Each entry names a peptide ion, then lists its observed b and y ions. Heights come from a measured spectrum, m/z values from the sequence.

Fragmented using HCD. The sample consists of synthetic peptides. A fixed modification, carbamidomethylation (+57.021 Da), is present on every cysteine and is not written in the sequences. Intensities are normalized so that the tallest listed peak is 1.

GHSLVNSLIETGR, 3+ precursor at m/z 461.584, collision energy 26
mz=175.119 int=0.020 [y(1)] | mz=195.088 int=0.020 [b(2)] | mz=232.140 int=0.030 [y(2)] | mz=282.120 int=0.020 [b(3)] | mz=288.161 int=0.100 [y(5)^2] |
mz=333.188 int=0.190 [y(3)] | mz=348.177 int=0.080 [b(7)^2] | mz=395.204 int=0.030 [b(4)] | mz=404.719 int=0.030 [b(8)^2] | mz=461.261 int=0.030 [b(9)^2] |
mz=462.231 int=1.000 [y(4)] | mz=494.272 int=0.090 [b(5)] | mz=575.315 int=0.860 [y(5)] | mz=576.306 int=0.240 [b(11)^2] | mz=608.315 int=0.080 [b(6)] |
mz=688.399 int=0.050 [y(6)] | mz=695.347 int=0.290 [b(7)] | mz=775.431 int=0.020 [y(7)] | mz=808.431 int=0.190 [b(8)]

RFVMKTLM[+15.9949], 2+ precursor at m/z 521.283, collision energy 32
mz=166.053 int=1.000 [y(1)] | mz=279.137 int=0.434 [y(2)] | mz=380.185 int=0.038 [y(3)] | mz=382.218 int=0.170 [b(6)^2] | mz=403.245 int=0.094 [b(3)] |
mz=438.760 int=0.226 [b(7)^2] | mz=508.280 int=0.038 [y(4)] | mz=534.286 int=0.245 [b(4)] | mz=639.320 int=0.038 [y(5)] | mz=662.381 int=0.604 [b(5)] |
mz=763.428 int=0.226 [b(6)] | mz=876.512 int=0.226 [b(7)]

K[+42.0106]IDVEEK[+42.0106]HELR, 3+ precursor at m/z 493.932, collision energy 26
mz=175.119 int=0.020 [y(1)] | mz=277.656 int=0.020 [y(4)^2] | mz=284.197 int=0.090 [b(2)] | mz=288.203 int=0.050 [y(2)] | mz=362.709 int=0.070 [y(5)^2] |
mz=399.224 int=0.040 [b(3)] | mz=417.246 int=0.040 [y(3)] | mz=427.230 int=0.030 [y(6)^2] | mz=491.751 int=0.100 [y(7)^2] | mz=498.292 int=0.010 [b(4)] |
mz=532.275 int=0.020 [b(8)^2] | mz=541.285 int=0.140 [y(8)^2] | mz=554.305 int=0.100 [y(4)] | mz=596.796 int=0.010 [b(9)^2] | mz=598.799 int=1.000 [y(9)^2] |
mz=655.341 int=0.240 [y(10)^2] | mz=724.410 int=0.040 [y(5)] | mz=756.377 int=0.010 [b(6)] | mz=853.453 int=0.050 [y(6)] | mz=982.495 int=0.050 [y(7)]

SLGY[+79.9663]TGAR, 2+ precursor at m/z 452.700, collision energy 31
mz=175.119 int=0.050 [y(1)] | mz=201.123 int=0.100 [b(2)] | mz=246.156 int=0.010 [y(2)] | mz=258.145 int=0.020 [b(3)] | mz=303.178 int=0.040 [y(3)] |
mz=352.642 int=0.030 [y(6)^2] | mz=404.225 int=0.100 [y(4)] | mz=409.184 int=0.060 [y(7)^2] | mz=647.255 int=0.070 [y(5)] | mz=704.276 int=1.000 [y(6)] |
mz=817.360 int=0.010 [y(7)]

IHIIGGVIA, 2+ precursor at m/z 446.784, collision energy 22
mz=203.139 int=0.160 [y(2)] | mz=251.150 int=0.010 [b(2)] | mz=345.719 int=0.040 [b(7)^2] | mz=364.234 int=0.030 [b(3)] | mz=402.261 int=0.040 [b(8)^2] |
mz=477.318 int=0.020 [b(4)] | mz=591.361 int=0.070 [b(6)] | mz=690.430 int=1.000 [b(7)] | mz=803.514 int=0.080 [b(8)]